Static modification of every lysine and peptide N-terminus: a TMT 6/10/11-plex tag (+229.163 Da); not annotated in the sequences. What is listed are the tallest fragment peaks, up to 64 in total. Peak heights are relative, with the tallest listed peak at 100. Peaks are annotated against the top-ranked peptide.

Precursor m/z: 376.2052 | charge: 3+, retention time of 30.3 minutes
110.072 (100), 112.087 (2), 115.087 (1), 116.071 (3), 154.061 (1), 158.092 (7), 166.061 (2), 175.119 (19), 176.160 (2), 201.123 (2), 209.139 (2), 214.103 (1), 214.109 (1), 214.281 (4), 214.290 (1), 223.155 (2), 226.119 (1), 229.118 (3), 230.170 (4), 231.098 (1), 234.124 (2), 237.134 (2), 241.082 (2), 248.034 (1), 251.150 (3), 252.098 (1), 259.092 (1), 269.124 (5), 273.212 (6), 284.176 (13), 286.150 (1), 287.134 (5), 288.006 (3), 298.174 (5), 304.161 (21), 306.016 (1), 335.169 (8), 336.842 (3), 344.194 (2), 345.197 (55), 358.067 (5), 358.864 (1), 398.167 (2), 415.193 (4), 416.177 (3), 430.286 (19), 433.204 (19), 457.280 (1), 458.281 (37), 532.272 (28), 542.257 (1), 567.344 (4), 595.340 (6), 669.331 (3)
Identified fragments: {"immonium H": 110.072, "immonium R-NH3": 112.087, "y1-NH3": 158.092, "y1": 175.119, "internal VE-CO": 201.123, "internal HV-CO": 209.139, "internal LH-CO": 223.155, "internal VE": 229.118, "tag ion": 230.170, "internal EE-CO": 231.098, "internal HV": 237.134, "internal EE-H2O": 241.082, "internal LH": 251.150, "internal EE": 259.092, "y2-H2O": 286.150, "y2-NH3": 287.134, "b3++": 298.174, "y2": 304.161, "y5++": 335.169, "b1": 345.197, "y3-H2O": 415.193, "y3-NH3": 416.177, "a2": 430.286, "y3": 433.204, "b2": 458.281, "y4": 532.272, "a3": 567.344, "b3": 595.340, "y5": 669.331}
Top candidate: DLHVEER
Probability: 0.99
Modified residues: only the fixed ones; Elemental formula: C45[13C]4H80N13[15N]O16; Calculated mass: 1125.5981 Da; Error: -3.9 ppm; Explained intensity: 85%; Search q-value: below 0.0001; Species: Equus caballus; Observed mass: 1125.594 Da

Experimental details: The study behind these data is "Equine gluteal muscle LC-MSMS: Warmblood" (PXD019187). The sample under study is from Equus caballus. Sample details: strain: Warmblood; material: gluteus medius muscle; mixed groups: myofibrillar myopathy and control horses in one TMT10 set; extract: RIPA buffer protein extract, tryptic peptides. The peptides come from proteins digested with trypsin. Instrument = Q Exactive HF.